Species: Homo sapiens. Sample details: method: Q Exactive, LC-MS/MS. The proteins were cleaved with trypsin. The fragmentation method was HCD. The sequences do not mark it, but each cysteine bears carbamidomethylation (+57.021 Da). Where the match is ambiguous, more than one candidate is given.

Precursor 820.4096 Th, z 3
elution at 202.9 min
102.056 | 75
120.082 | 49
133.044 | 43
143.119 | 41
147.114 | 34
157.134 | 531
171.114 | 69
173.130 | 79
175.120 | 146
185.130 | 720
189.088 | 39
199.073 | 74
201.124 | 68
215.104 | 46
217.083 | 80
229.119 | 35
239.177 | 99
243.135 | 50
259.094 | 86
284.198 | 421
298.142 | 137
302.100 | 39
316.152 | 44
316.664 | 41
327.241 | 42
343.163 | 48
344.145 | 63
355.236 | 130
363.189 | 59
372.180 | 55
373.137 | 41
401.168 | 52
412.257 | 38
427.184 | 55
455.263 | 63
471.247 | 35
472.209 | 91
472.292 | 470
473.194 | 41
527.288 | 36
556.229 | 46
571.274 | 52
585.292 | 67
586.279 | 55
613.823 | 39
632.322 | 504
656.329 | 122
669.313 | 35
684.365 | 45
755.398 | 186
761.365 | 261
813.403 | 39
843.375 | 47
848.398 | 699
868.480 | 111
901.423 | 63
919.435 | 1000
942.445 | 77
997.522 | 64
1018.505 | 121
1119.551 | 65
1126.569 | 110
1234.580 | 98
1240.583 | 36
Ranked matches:
  AIVAGDEVIQ(+0.98)EVDTVASECPSLR	99%
Mods: deamidation on Q10; Chemical formula: C103H171N27O40S; Monoisotopic mass: 2458.1897 Da; Precursor mass error: +7.0 ppm; Share of listed intensity explained: 89%; Observed mass: 2458.207 Da
Peak identities: {"102.06": "immonium E", "133.04": "immonium C(cam)", "143.12": "int VA-CO", "157.13": "a2", "171.11": "int VA", "173.13": "int TV-CO", "175.12": "y1", "185.13": "b2", "189.09": "int DT-CO", "199.07": "int DT-H2O", "201.12": "int TV", "215.10": "int VD", "217.08": "int DT", "229.12": "int EV", "243.14": "int IQ(+0.98)", "259.09": "int Q(+0.98)E", "284.20": "b3", "298.14": "int VDT-H2O", "302.10": "int GDE", "316.15": "int VDT", "316.66": "y5(2+)", "327.24": "a4", "343.16": "int VAGD", "344.15": "int DEV", "355.24": "b4", "372.18": "y6-H2O(2+)", "373.14": "int AGDE", "401.17": "int GDEV", "412.26": "b5", "455.26": "y4-NH3", "471.25": "int EVIQ(+0.98)", "472.29": "y4", "473.19": "int Q(+0.98)EVD", "527.29": "b6", "632.32": "y5", "656.33": "b7", "755.40": "b8", "761.37": "y6", "848.40": "y7", "868.48": "b9", "901.42": "y8-H2O", "919.44": "y8", "997.52": "b10", "1018.51": "y9", "1119.55": "y10", "1126.57": "b11", "1234.58": "y11"}